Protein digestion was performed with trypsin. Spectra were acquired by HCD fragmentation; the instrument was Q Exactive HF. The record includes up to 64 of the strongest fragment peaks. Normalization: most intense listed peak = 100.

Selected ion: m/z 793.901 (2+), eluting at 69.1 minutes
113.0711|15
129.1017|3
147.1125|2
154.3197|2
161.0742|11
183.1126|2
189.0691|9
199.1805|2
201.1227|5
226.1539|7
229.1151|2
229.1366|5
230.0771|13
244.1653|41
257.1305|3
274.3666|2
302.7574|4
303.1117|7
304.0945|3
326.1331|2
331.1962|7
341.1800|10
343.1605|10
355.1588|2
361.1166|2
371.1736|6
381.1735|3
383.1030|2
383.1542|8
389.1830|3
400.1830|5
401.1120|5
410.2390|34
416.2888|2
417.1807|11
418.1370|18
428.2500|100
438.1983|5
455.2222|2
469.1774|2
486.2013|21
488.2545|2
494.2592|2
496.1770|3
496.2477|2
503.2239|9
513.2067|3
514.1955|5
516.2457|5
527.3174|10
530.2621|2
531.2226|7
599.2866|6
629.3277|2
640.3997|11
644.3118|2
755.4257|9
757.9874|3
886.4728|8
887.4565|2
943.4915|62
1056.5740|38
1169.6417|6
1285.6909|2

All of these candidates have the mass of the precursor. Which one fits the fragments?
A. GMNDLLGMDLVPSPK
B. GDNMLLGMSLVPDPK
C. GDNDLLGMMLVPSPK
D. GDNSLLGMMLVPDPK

A: GMNDLLGMDLVPSPK. Matched b and y ions by option: 15 for A, 10 for B, 6 for C and 3 for D.

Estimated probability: 99%
Ions assigned:
428.25: y4
943.49: y9
244.17: y2
1056.57: y10
410.24: y4-H2O
418.14: b4
230.08: internal-ND
417.18: internal-LGMD
161.07: a2
640.40: y6
527.32: y5
343.16: internal-NDL
755.43: y7
503.22: a5
189.07: b2
886.47: y8
226.15: y2-H2O
303.11: b3
531.22: b5
331.20: y3
401.11: b4-NH3
514.20: b5-NH3
513.21: b5-H2O
129.10: y1-H2O
304.09: internal-GMD
147.11: y1
361.12: internal-MND
644.31: b6